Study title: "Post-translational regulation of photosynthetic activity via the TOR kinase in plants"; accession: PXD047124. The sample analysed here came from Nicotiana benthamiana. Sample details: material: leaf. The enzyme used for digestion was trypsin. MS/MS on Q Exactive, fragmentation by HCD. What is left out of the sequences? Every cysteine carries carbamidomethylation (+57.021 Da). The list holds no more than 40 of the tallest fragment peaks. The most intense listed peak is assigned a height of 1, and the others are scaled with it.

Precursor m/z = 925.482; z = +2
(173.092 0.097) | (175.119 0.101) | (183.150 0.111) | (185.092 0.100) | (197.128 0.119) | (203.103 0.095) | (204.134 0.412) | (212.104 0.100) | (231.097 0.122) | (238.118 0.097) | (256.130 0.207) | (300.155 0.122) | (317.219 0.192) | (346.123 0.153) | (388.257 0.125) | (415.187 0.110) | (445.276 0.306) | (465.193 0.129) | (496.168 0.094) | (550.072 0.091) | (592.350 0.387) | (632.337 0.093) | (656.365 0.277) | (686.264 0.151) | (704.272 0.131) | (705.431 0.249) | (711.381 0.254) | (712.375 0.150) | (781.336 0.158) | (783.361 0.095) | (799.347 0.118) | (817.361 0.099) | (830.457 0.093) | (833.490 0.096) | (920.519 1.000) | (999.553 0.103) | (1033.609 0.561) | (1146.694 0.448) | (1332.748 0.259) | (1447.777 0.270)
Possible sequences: {"ATTEDGELISQLFGAIGK": "99%"}
Mods: none
Backbone bonds with an ion: 13 of 17
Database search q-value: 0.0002
Explained peaks:
(173.092 0.097) "b2+" | (175.119 0.101) "?" | (183.150 0.111) "?" | (185.092 0.100) "TT-H2O internal" | (197.128 0.119) "?" | (203.103 0.095) "TT internal" | (204.134 0.412) "y2+" | (212.104 0.100) "?" | (231.097 0.122) "TE internal" | (238.118 0.097) "?" | (256.130 0.207) "b3-H2O+" | (300.155 0.122) "GEL internal" | (317.219 0.192) "y3+" | (346.123 0.153) "TED internal" | (388.257 0.125) "y4+" | (415.187 0.110) "?" | (445.276 0.306) "y5+" | (465.193 0.129) "?" | (496.168 0.094) "?" | (550.072 0.091) "?" | (592.350 0.387) "y6+" | (632.337 0.093) "?" | (656.365 0.277) "?" | (686.264 0.151) "b7-H2O+" | (704.272 0.131) "b7+" | (705.431 0.249) "y7+" | (711.381 0.254) "?" | (712.375 0.150) "?" | (781.336 0.158) "?" | (783.361 0.095) "?" | (799.347 0.118) "b8-H2O+" | (817.361 0.099) "b8+" | (830.457 0.093) "?" | (833.490 0.096) "y8+" | (920.519 1.000) "y9+" | (999.553 0.103) "?" | (1033.609 0.561) "y10+" | (1146.694 0.448) "y11+" | (1332.748 0.259) "y13+" | (1447.777 0.270) "y14+"